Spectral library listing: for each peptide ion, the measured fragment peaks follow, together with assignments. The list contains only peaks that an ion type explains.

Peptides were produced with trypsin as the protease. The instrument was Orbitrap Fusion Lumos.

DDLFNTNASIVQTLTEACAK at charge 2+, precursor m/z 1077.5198
201.12 25 y2-NH3
231.06 54 b2
316.15 19 a3
321.16 34 y3
329.18 26 int(VQT)
344.15 100 b3
392.20 45 y4
521.23 35 y5
622.29 76 y6
735.37 41 y7
836.41 49 y8
947.45 21 y9-NH3
964.47 48 y9
1063.55 94 y10
1263.66 48 y12
1264.67 68 y12 13C
Posterior probability: 99%